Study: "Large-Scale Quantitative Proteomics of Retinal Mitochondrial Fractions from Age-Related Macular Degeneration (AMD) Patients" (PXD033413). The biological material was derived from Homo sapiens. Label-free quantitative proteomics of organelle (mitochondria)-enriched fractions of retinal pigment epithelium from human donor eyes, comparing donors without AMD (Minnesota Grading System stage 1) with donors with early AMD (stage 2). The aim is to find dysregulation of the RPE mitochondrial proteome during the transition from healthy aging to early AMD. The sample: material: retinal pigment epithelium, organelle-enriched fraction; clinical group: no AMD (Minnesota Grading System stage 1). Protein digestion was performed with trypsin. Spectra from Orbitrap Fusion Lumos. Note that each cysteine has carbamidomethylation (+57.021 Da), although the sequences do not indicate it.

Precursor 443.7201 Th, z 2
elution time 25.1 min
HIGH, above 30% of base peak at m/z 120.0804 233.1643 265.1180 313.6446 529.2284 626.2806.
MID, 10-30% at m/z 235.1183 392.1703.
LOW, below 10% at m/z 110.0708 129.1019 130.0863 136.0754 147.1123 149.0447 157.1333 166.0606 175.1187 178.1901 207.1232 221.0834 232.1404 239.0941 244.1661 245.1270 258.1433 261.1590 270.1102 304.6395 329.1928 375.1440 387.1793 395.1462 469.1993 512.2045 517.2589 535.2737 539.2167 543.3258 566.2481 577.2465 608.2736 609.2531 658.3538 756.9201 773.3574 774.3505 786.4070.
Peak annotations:
y5 626.2806
y5^2 313.6446
y4^2 265.1180
a2 233.1643
Imm-F 120.0804
y4 529.2284
y3 392.1703
internal PH 235.1183
b2 261.1590
Imm-H 110.0708
y6^2 387.1793
y5-NH3 609.2531
y1 175.1187
y3-NH3 375.1440
y6 773.3574
internal PH-CO 207.1232
y2 232.1404
y4-NH3 512.2045
internal FP 245.1270
internal PHC 395.1462
Sequences that fit:
1. LFPHCGR (0.98)
Modifications: only the fixed ones
Formula: C39H59N13O9S
Calculated monoisotopic mass: 885.4279 Da
Explained intensity: 86%
Backbone bonds with an ion: 6 of 6
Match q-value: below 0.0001
Neutral mass: 885.426 Da
Residues whose order the peaks leave open: none